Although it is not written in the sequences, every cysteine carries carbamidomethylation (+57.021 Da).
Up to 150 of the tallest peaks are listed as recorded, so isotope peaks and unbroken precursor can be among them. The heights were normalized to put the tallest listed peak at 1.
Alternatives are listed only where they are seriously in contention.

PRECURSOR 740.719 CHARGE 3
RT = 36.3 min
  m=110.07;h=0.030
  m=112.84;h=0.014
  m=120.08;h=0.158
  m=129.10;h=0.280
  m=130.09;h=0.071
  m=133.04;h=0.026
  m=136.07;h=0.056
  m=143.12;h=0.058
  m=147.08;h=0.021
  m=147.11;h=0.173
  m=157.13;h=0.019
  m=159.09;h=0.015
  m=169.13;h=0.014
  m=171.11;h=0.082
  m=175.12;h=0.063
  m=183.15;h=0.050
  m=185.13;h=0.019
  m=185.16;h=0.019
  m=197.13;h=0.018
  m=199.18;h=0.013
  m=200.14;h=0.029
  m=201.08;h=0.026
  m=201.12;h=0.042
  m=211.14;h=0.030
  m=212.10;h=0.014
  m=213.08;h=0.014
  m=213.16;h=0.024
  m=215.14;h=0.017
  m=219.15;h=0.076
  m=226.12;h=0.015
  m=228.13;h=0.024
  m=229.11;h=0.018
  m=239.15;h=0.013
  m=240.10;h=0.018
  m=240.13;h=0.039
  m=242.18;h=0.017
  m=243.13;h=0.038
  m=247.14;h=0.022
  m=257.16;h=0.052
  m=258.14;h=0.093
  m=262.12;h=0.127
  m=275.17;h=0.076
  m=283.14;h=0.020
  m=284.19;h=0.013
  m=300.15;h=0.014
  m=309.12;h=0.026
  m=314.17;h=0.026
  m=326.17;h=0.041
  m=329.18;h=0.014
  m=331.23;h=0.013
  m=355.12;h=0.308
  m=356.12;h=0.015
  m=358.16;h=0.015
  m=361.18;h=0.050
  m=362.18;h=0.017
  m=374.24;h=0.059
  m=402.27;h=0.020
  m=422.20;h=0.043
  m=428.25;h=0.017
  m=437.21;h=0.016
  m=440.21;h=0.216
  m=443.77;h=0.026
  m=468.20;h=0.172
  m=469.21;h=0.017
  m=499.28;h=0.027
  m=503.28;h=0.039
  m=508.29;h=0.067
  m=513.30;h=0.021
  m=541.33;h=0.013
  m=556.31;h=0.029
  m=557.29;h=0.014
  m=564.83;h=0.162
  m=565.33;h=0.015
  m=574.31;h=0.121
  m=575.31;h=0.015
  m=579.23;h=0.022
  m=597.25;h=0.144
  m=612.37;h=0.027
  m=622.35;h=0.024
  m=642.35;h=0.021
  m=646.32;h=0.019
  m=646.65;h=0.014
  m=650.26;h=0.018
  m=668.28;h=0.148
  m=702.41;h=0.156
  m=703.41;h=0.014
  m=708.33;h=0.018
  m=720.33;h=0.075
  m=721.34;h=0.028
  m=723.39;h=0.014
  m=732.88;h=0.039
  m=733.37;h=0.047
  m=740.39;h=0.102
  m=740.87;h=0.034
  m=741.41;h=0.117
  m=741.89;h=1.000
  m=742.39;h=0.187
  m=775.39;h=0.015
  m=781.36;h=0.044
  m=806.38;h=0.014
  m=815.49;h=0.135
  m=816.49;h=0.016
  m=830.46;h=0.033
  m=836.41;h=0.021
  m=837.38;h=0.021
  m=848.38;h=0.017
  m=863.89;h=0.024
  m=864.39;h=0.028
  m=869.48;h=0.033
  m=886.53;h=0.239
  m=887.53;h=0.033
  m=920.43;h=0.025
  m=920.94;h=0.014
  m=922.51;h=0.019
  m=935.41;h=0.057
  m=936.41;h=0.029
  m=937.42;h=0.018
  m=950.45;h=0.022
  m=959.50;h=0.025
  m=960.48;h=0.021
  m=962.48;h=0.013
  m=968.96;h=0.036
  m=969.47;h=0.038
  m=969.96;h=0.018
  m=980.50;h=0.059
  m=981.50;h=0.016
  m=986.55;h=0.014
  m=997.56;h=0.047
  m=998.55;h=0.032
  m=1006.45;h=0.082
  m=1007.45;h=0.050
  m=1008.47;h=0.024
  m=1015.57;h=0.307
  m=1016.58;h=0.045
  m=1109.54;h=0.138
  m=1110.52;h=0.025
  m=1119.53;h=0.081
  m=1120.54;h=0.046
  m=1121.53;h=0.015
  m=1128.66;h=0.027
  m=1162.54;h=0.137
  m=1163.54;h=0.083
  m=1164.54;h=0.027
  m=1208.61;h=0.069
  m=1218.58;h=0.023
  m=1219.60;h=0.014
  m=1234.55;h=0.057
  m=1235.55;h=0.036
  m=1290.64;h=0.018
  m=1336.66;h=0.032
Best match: AVLPLDSYAKPDIEANYQGR
Conf.: moderate
Alternatives: FLIEANGTIDSIDEWGKRR - very weak
Precursor neutral mass: 2219.135 Da
Fragment ions, taking the likeliest candidate: 1162.54 y10; 1163.54 y10 M+1; 171.11 b2; 175.12 y1; 143.12 a2; 136.07 imm(Y); 969.47 y17(2+) M+1; 968.96 y17(2+); 864.39 y15(2+) M+1; 1164.54 y10 M+2; 920.43 y16(2+); 863.89 y15(2+); 950.45 y8; 837.38 y7; 646.32 y17(3+); 1290.64 y11; 708.33 y6; 969.96 y17(2+) M+2; 920.94 y16(2+) M+1; 646.65 y17(3+) M+1; 806.38 y14(2+); 284.19 b3

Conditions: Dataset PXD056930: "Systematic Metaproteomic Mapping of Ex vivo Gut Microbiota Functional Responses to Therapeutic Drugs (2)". The sample: organism: human gut metagenome; material: feces (ex vivo cultured gut microbiota). The peptides come from proteins digested with trypsin. The mass spectrometer used was Orbitrap Exploris 480, with HCD as the fragmentation method.